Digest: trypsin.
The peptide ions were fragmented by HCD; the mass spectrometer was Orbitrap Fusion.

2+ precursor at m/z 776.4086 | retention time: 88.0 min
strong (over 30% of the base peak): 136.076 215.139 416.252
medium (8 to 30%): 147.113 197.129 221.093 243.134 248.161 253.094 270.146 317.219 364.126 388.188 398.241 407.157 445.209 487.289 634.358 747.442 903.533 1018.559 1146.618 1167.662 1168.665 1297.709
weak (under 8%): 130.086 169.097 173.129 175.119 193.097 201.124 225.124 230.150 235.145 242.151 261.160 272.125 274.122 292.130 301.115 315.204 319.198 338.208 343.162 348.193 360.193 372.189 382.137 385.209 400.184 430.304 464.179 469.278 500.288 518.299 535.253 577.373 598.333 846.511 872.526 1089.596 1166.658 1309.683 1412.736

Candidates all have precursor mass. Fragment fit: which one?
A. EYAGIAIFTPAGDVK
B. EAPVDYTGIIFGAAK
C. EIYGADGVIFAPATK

Answer: C
b and y ions matched in the spectrum: 2 for A, 1 for B and 14 for C.

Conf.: 99%
Interpreted peaks: 416.252 [y4] | 215.139 [a2] | 136.076 [Y immonium] | 487.289 [y5] | 747.442 [y7] | 634.358 [y6] | 243.134 [b2] | 221.093 [int(YG)] | 248.161 [y2] | 1018.559 [y10] | 388.188 [b3-18] | 147.113 [y1] | 1146.618 [y12] | 903.533 [y9] | 445.209 [b4-18] | 270.146 [int(PAT)] | 407.157 [int(YGAD)] | 398.241 [y4-18] | 272.125 [int(DGV)] | 292.130 [int(YGA)] | 319.198 [y3] | 225.124 [b2-18] | 169.097 [int(AP)] | 230.150 [y2-18] | 469.278 [y5-18] | 1089.596 [y11] | 130.086 [y1-17] | 193.097 [int(YG-28)] | 846.511 [y8] | 1309.683 [y13] | 261.160 [int(IF)] | 385.209 [int(DGVI)] | 301.115 [int(GADG)] | 343.162 [int(ADGV)]